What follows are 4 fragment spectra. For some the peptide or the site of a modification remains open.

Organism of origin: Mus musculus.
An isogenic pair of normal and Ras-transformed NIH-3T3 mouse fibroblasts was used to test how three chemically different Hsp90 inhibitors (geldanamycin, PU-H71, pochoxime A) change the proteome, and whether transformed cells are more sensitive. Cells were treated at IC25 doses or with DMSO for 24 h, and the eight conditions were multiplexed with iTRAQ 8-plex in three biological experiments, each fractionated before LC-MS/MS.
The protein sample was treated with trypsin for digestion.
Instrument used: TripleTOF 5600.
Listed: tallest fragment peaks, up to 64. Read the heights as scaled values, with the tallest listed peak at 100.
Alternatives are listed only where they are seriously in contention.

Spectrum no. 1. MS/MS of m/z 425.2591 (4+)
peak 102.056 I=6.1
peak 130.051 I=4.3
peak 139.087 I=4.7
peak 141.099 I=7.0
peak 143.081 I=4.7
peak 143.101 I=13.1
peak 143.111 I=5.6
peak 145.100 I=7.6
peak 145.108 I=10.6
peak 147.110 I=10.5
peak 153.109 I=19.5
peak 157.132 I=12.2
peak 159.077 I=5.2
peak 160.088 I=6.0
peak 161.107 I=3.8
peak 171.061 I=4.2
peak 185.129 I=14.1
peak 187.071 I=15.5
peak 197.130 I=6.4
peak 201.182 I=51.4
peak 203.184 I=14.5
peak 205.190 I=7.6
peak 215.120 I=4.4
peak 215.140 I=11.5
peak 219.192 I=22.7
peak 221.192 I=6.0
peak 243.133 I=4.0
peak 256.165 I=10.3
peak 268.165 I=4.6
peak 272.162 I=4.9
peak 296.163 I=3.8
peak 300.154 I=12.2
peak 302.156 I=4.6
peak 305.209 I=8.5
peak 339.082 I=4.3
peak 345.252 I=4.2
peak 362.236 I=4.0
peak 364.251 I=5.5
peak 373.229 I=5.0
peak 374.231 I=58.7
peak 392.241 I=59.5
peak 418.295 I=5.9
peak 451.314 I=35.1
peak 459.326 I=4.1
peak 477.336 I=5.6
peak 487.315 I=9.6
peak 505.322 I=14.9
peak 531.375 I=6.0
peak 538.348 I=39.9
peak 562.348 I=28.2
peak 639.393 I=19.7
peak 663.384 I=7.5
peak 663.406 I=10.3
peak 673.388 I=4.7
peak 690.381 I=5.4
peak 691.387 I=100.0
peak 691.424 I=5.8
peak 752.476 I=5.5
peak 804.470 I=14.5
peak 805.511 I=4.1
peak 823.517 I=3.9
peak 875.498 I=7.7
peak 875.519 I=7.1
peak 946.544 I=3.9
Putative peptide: (+304.21)-SLGEIAALTSK(+304.21)
How sure: almost certain
Other contenders: none in contention
Matched peaks:
451.31: y(1)
538.35: y(2)
639.39: y(3)
752.48: y(4)
823.52: y(5)
392.24: b(1)
505.32: b(2)
562.35: b(3)
691.39: b(4)
804.47: b(5)
875.50: b(6)
946.54: b(7)
487.32: b(2)-18
364.25: a(1)
477.34: a(2)
143.08: int AA
157.13: int IA-28
159.08: int GE-28
185.13: int IA
187.07: int GE
243.13: int EI
256.17: int IAA
300.15: int LGE
102.06: imm(E)
305.21: intact tag

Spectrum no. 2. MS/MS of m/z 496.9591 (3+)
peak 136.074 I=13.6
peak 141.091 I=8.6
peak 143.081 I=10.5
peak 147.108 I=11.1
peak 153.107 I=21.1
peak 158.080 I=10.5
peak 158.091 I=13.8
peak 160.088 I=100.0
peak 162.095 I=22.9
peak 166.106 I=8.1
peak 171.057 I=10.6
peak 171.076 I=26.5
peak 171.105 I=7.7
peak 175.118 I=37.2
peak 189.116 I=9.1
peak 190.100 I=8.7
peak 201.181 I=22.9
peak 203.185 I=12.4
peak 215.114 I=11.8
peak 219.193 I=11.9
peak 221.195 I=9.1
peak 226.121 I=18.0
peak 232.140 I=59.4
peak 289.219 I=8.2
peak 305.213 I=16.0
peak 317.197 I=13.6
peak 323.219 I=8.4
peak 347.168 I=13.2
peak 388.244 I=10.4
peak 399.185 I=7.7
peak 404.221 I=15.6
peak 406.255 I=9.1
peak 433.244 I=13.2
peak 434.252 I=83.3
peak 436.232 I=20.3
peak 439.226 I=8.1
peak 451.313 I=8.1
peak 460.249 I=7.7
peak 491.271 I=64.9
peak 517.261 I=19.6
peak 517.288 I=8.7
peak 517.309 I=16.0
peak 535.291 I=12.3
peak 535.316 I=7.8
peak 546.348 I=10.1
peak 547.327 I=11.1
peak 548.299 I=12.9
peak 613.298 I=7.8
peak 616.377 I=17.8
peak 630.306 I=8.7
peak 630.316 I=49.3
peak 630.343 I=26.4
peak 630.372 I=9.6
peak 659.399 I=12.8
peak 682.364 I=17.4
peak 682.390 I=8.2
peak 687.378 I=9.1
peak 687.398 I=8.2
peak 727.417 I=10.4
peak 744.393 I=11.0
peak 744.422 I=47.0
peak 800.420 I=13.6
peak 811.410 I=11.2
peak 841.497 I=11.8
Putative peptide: (+304.21)-ELTPQVISAAR
How sure: almost certain
Other contenders: none in contention
Matched peaks:
175.12: y(1)
317.20: y(3)
404.22: y(4)
517.31: y(5)
616.38: y(6)
744.42: y(7)
841.50: y(8)
434.25: b(1)
158.09: y(1)-17
630.37: b(3)-18
727.42: b(4)-18
406.26: a(1)
305.21: intact tag

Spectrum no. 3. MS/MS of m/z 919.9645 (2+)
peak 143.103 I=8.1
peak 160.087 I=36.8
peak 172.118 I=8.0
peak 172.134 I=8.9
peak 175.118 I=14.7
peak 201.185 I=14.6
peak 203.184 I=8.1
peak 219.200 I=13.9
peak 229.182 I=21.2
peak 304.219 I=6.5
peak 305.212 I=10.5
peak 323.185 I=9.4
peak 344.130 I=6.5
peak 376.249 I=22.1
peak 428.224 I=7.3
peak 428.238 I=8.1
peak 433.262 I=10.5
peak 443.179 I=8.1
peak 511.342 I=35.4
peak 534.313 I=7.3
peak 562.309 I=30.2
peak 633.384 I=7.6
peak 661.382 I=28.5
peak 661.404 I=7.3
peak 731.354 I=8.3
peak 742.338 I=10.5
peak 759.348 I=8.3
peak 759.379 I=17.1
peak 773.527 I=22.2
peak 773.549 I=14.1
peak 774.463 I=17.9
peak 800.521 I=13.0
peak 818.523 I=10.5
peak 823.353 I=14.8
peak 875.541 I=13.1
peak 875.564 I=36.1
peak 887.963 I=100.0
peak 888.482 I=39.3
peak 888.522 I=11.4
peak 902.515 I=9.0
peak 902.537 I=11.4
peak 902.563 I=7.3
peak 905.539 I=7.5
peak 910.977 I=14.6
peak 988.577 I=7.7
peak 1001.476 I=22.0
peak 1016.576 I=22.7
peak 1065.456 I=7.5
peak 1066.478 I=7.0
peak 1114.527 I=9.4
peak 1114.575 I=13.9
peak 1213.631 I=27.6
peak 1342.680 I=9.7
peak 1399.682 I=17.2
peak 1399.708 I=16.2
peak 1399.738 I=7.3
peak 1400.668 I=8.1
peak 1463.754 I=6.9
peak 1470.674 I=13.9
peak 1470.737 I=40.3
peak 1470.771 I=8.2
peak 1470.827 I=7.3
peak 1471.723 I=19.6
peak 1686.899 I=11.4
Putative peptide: (+304.21)-AGEVINQPMMM(+15.99)AAR
How sure: about even
Other contenders: (+304.21)-AGEVINQPMM(+15.99)MAAR (less likely); (+304.21)-AGEVINQPM(+15.99)MMAAR (less likely)
These differ only in where the modification sits.
Matched peaks (best match):
175.12: y(1)
823.35: y(7)
1065.46: y(9)
376.25: b(1)
562.31: b(3)
661.38: b(4)
774.46: b(5)
888.52: b(6)
1016.58: b(7)
1399.68: y(13)-64
534.31: a(3)
633.38: a(4)
887.96: parent-64^2+
910.98: parent-18^2+
305.21: intact tag

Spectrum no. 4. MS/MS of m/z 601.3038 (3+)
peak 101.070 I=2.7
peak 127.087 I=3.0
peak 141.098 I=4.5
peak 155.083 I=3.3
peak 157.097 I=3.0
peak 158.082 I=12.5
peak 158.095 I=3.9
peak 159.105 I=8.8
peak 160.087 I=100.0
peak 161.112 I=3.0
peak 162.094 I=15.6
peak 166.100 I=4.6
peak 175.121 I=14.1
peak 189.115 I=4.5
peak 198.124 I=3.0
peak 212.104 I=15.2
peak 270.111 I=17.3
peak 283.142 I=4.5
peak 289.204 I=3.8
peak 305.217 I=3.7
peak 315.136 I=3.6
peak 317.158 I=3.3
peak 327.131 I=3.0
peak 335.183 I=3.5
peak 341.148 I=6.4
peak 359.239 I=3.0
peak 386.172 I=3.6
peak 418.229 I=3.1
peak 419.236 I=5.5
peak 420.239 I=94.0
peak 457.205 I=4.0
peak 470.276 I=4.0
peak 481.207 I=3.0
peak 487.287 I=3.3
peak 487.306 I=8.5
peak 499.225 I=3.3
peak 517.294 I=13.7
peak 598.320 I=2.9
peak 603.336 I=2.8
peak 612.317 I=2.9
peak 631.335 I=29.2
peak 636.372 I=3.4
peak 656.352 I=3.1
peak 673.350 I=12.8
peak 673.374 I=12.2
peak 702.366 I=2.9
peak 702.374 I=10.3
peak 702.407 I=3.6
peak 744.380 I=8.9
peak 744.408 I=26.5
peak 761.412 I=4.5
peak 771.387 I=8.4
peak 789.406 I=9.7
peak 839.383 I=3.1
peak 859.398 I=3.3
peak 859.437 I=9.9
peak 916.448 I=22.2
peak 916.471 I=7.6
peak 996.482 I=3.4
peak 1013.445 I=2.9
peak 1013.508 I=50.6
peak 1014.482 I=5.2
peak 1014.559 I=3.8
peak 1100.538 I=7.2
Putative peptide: (+304.21)-DPNASPGDAGEQAIR
How sure: almost certain
Other contenders: none in contention
Matched peaks:
175.12: y(1)
359.24: y(3)
487.31: y(4)
673.37: y(6)
744.41: y(7)
859.44: y(8)
916.45: y(9)
1013.51: y(10)
1100.54: y(11)
420.24: b(1)
517.29: b(2)
631.34: b(3)
702.37: b(4)
789.41: b(5)
158.10: y(1)-17
470.28: y(4)-17
598.32: y(5)-18
996.48: y(10)-17
771.39: b(5)-18
603.34: a(3)
761.41: a(5)
127.09: int PG-28
155.08: int PG
212.10: int PN
270.11: int PGD
283.14: int PNA
341.15: int PGDA
101.07: imm(Q)